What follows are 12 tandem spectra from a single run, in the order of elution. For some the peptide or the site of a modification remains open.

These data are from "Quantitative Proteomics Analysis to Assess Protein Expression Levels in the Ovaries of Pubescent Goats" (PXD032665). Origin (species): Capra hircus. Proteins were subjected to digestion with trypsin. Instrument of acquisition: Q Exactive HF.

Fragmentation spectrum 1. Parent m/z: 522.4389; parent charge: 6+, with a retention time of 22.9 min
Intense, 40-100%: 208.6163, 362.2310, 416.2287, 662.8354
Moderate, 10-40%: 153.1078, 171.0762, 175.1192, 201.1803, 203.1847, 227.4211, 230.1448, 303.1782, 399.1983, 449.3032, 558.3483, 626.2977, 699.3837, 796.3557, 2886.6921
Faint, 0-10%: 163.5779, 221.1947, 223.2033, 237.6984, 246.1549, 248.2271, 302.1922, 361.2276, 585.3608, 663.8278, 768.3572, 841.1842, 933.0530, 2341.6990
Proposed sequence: (itraq8)-GPVGSSGP(ox)K(itraq8)GGQGDP(ox)GRP(ox)GEP(ox)GLP(ox)GAR
Confidence in the match: very low
Alternative assignments: none close
Precursor neutral mass: 3128.590 Da
Peak labels:
171.0762: int(GP(ox))
175.1192: y1
208.6163: y4++
246.1549: y2
303.1782: y3
362.2310: b1
399.1983: y4-NH3
416.2287: y4
558.3483: b3
662.8354: y13++
699.3837: y7

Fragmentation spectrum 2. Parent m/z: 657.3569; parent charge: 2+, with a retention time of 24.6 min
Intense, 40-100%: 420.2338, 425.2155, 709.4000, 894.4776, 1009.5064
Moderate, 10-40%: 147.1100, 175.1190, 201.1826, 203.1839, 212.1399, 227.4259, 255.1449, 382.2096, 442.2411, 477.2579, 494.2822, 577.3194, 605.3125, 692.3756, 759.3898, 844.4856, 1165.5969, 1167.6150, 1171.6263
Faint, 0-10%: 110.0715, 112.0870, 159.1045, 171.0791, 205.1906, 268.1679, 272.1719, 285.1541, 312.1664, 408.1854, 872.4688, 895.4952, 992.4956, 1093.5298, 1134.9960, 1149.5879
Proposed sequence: (itraq8)-DGQPGLP(ox)GPR
Confidence in the match: medium
Alternative assignments: none close
Precursor neutral mass: 1312.699 Da
Peak labels:
112.0870: imm. R-NH3
175.1190: y1
255.1449: y2-NH3
272.1719: y2
312.1664: y3-NH3
420.2338: b1
425.2155: y4-NH3
442.2411: y4
477.2579: b2
577.3194: a3
605.3125: b3
692.3756: y7-NH3
709.4000: y7
759.3898: b5
844.4856: a6
872.4688: b6
894.4776: y9

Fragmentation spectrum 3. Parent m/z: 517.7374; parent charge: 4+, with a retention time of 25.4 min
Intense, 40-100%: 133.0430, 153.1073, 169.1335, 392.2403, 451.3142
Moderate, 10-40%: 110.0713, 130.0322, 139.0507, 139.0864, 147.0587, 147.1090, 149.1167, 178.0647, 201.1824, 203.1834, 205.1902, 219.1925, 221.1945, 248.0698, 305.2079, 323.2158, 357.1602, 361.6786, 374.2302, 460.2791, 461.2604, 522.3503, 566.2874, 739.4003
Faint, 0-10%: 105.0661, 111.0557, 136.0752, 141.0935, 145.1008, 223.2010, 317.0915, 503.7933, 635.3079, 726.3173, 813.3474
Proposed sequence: (itraq8)-SC(pam)C(cam)SC(cam)C(cam)PVGC(cam)AK(itraq8)
Confidence in the match: fairly high
Alternative assignments: none close
PTMs: an iTRAQ 8-plex tag on the N-terminus, propionamide on C2, carbamidomethylation on C3, carbamidomethylation on C5, carbamidomethylation on C6, carbamidomethylation on C10 and an iTRAQ 8-plex tag on K12; Calculated mass: 2066.9290 Da; Precursor neutral mass: 2066.920 Da
Peak labels:
133.0430: imm. C(cam)
305.2079: whole tag
392.2403: b1
451.3142: y1
522.3503: y2
566.2874: b2
726.3173: b3
739.4003: y4
813.3474: b4

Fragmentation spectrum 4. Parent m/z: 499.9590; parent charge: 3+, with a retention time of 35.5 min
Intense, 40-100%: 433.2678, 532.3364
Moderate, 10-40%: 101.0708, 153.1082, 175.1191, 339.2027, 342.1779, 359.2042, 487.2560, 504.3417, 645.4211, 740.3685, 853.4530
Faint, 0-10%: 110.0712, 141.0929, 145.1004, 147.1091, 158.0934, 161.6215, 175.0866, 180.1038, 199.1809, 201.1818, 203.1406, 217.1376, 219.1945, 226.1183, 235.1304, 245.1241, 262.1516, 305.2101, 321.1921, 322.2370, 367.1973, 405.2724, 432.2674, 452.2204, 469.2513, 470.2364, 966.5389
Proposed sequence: (itraq8)-QVLLN(-nh3)GVQPSR
Confidence in the match: medium
Alternative assignments: none close
Precursor neutral mass: 1496.855 Da
Peak labels:
101.0708: imm. Q
158.0934: y1-NH3
175.1191: y1
180.1038: y3++
226.1183: int(QP)
235.1304: y4-H2O++
245.1241: y2-NH3
262.1516: y2
305.2101: whole tag
342.1779: y3-NH3
359.2042: y3
367.1973: int(LN(-nh3)GV)
405.2724: a1
433.2678: b1
469.2513: y4-H2O
470.2364: y4-NH3
487.2560: y4
504.3417: a2
532.3364: b2
645.4211: b3
740.3685: y7
853.4530: y8
966.5389: y9

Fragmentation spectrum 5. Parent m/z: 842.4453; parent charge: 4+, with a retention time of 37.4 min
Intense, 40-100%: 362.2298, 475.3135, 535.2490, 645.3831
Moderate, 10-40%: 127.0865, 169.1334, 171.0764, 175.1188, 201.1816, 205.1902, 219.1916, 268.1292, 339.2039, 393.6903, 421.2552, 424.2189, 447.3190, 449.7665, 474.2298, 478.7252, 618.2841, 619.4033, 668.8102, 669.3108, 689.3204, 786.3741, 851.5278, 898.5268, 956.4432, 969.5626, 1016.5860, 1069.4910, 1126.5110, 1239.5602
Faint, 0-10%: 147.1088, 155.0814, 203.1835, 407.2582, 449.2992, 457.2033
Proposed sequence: (itraq8)-GLP(ox)GPVGALGLK(itraq8)GSEGP(ox)P(ox)GP(ox)P(ox)GPAGSP(ox)GER
Confidence in the match: low
Alternative assignments: none close
Precursor neutral mass: 3365.752 Da
Peak labels:
127.0865: int(GP-CO)
155.0814: int(GP)
171.0764: int(P(ox)G)
175.1188: y1
268.1292: int(P(ox)GP)
362.2298: b1
393.6903: y8++
424.2189: int(P(ox)GPVG)
447.3190: a2
457.2033: y4-NH3
474.2298: y4
475.3135: b2
478.7252: y10++
535.2490: y11++
618.2841: y6
645.3831: b4
689.3204: y7
786.3741: y8
898.5268: b7
956.4432: y10
969.5626: b8
1069.4910: y11
1126.5110: y12
1239.5602: y13

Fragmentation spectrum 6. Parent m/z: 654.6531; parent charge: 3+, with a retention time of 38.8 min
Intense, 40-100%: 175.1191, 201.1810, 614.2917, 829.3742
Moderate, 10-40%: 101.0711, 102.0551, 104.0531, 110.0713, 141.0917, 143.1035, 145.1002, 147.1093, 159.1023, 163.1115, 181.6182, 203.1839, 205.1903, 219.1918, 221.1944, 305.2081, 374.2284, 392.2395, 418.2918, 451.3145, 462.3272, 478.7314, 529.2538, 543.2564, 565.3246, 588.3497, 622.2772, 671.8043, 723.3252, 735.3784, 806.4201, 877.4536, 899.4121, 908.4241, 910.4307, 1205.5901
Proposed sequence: (itraq8)-SVEDAQEASMALTQR, carrying a sodium ion in place of a proton (+21.982 Da) at an undetermined site
Confidence in the match: fairly high
Alternative assignments: none close
Precursor neutral mass: 1960.937 Da
Peak labels:
101.0711: imm. Q
102.0551: imm. E
104.0531: imm. M
175.1191: y1
392.2395: b1
588.3497: y5
671.8043: y12++
806.4201: y7
877.4536: y8
1205.5901: y11

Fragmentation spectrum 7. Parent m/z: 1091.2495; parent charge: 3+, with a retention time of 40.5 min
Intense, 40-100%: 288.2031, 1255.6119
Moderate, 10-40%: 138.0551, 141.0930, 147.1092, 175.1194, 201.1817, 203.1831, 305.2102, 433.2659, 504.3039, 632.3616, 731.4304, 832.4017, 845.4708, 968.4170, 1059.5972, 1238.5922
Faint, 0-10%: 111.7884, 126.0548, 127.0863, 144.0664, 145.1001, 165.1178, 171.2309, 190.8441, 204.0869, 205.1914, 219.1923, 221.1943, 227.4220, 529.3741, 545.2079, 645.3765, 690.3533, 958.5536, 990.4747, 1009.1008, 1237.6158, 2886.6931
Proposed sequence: none found
Precursor neutral mass: 3270.727 Da

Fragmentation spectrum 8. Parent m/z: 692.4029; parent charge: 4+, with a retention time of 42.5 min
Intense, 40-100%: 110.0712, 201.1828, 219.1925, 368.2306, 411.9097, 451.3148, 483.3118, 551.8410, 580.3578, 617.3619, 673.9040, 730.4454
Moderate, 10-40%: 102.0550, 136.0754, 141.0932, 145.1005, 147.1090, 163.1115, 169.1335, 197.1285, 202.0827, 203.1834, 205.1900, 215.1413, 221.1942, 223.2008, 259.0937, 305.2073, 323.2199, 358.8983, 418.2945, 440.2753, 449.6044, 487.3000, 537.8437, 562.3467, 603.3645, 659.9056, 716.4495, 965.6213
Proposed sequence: (itraq8)-LK(itraq8)DHMLIPVSNSELEK(itraq8) picked at isotope +1
Confidence in the match: fairly high
Alternative assignments: (itraq8)-LK(itraq8)DHMLIPVSN(deam)SELEK(itraq8) - very low
A deamidated peptide is hard to tell from a heavier isotope of the unmodified one.
PTMs: an iTRAQ 8-plex tag on the N-terminus, an iTRAQ 8-plex tag on K2 and an iTRAQ 8-plex tag on K16; Calculated mass: 2764.5925 Da; Precursor neutral mass: 2765.582 Da (M+1 peak)
Peak labels (first sequence):
102.0550: imm. E
110.0712: imm. H
169.1335: int(PV-CO)
197.1285: int(PV)
202.0827: int(SN)
368.2306: b4+++
411.9097: b5+++
418.2945: b1
449.6044: b6+++
451.3148: y1
483.3118: b3++
487.3000: b7+++
551.8410: b4++
562.3467: y2-H2O
580.3578: y2
617.3619: b5++
673.9040: b6++
730.4454: b7++
965.6213: b3

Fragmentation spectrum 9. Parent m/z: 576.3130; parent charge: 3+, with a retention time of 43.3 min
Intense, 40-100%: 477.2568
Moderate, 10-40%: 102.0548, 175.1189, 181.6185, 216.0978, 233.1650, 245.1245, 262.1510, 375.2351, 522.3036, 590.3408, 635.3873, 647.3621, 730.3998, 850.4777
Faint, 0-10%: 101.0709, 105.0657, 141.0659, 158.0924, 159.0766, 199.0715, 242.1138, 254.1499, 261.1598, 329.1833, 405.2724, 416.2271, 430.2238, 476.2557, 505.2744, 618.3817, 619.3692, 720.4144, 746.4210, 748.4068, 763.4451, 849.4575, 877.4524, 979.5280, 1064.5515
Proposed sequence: (itraq8)-D(cam)LGTESQIFISR
Confidence in the match: fairly high
Alternative assignments: none close
PTMs: an iTRAQ 8-plex tag on the N-terminus and carbamidomethylation on D1; Calculated mass: 1725.9204 Da; Precursor neutral mass: 1725.917 Da
Peak labels:
101.0709: imm. Q
102.0548: imm. E
141.0659: int(GT-H2O)
158.0924: y1-NH3
159.0766: int(GT)
175.1189: y1
216.0978: int(SQ)
233.1650: int(IF-CO)
245.1245: y2-NH3
261.1598: int(IF)
262.1510: y2
329.1833: int(SQI)
375.2351: y3
477.2568: b1
505.2744: y4-NH3
522.3036: y4
590.3408: b2
619.3692: a3
635.3873: y5
647.3621: b3
720.4144: a4
730.3998: b4-H2O
746.4210: y6-NH3
748.4068: b4
763.4451: y6
849.4575: a5
850.4777: y7
877.4524: b5
979.5280: y8

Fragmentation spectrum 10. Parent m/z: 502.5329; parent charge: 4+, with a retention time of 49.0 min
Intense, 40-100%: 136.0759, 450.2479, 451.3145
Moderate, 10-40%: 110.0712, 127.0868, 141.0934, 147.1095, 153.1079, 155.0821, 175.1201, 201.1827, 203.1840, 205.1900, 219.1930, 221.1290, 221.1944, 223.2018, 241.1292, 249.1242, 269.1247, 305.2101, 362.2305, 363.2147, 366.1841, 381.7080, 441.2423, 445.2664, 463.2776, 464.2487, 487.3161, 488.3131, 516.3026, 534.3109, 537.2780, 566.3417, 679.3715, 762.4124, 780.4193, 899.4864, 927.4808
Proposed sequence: no confident match
Precursor neutral mass: 2006.102 Da

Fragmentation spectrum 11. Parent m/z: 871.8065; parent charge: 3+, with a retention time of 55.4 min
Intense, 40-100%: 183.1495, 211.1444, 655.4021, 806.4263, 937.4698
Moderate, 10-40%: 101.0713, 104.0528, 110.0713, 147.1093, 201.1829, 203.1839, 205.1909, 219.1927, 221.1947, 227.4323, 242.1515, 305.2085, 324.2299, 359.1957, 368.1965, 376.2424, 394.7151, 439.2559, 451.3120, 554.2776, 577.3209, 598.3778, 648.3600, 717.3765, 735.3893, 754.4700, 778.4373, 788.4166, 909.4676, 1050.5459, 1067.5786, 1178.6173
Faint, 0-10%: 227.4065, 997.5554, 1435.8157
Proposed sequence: (itraq8)-AGGSASAMLQPLLDN(deam)QVGFK(itraq8)
Confidence in the match: fairly high
Alternative assignments: (itraq8)-AGGSASAMLQPLLDNQ(deam)VGFK(itraq8) - very low
The doubt is over which residue is modified.
PTMs: an iTRAQ 8-plex tag on the N-terminus, deamidation on N15 and an iTRAQ 8-plex tag on K20; Calculated mass: 2612.4093 Da; Precursor neutral mass: 2612.398 Da
Peak labels (first sequence):
101.0713: imm. Q
104.0528: imm. M
183.1495: int(PL-CO)
211.1444: int(PL)
305.2085: whole tag
376.2424: b1
451.3120: y1
554.2776: int(PLLDN(deam))
577.3209: b4
598.3778: y2
648.3600: b5
655.4021: y3
717.3765: b6-H2O
735.3893: b6
754.4700: y4
788.4166: b7-H2O
806.4263: b7
909.4676: a8
937.4698: b8
997.5554: y6
1050.5459: b9
1178.6173: b10
1435.8157: y10

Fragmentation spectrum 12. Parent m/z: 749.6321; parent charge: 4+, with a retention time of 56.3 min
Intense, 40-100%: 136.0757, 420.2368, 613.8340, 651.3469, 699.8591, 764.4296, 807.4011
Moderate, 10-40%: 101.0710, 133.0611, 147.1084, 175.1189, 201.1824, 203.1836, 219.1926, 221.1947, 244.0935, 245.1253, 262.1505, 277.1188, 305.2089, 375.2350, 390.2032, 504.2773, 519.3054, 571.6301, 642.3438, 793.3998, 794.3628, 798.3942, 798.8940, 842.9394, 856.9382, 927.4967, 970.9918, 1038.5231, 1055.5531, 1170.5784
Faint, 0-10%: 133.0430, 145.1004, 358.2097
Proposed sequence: (itraq8)-DVC(cam)DK(itraq8)GN(deam)TNVLDQYIFELSR
Confidence in the match: medium
Alternative assignments: (itraq8)-DVC(cam)DK(itraq8)GNTN(deam)VLDQYIFELSR - very low
The doubt is over which residue is modified.
Precursor neutral mass: 2994.499 Da
Peak labels (first sequence):
101.0710: imm. Q
133.0430: imm. C(cam)
136.0757: imm. Y
175.1189: y1
244.0935: int(DQ)
245.1253: y2-NH3
262.1505: y2
277.1188: int(FE)
358.2097: y3-NH3
375.2350: y3
390.2032: int(IFE)
420.2368: b1
504.2773: y4
519.3054: b2
613.8340: b5++
642.3438: b6++
651.3469: y5
699.8591: b7++
764.4296: y6
794.3628: b4
798.3942: b9-H2O++
798.8940: b9-NH3++
807.4011: b9++
856.9382: b10++
927.4967: y7
970.9918: b12++
1038.5231: y8-NH3
1055.5531: y8
1170.5784: y9